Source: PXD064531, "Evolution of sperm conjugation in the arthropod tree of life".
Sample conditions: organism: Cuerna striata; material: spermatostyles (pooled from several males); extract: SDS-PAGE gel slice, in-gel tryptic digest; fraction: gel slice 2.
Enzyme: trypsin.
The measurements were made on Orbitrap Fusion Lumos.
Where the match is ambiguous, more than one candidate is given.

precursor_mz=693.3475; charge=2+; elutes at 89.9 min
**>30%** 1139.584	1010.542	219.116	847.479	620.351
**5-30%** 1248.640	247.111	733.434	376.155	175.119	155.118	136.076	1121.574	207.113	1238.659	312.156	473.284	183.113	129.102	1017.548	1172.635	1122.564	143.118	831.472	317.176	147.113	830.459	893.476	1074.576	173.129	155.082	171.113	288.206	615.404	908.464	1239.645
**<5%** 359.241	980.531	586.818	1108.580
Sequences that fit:
#1 M[Oxidation]VEYNIFNAIR, 0.99
Molecular formula: C62H96N16O18S; Monoisotopic mass: 1384.6809 Da; Precursor error: -0.3 ppm; Share of listed intensity explained: 74%; Backbone bonds with an ion: 10 of 10; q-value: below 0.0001; Observed mass: 1384.680 Da
Identified fragments: 175.119: y_1 +R | 288.206: y_2 +I | 359.241: y_3 +A | 473.284: y_4 +N | 620.351: y_5 +F | 733.434: y_6 +I | 847.479: y_7 +N | 1010.542: y_8 +Y | 1139.584: y_9 +E | 1238.659: y_10 +V | 247.111: b_2 +M[Oxidation]V | 376.155: b_3 +E | 830.459: y_7-17 | 1121.574: y_9-18 | 1122.564: y_9-17 | 183.113: b_2-64 | 312.156: b_3-64 | 219.116: a_2 | 136.076: imm. Y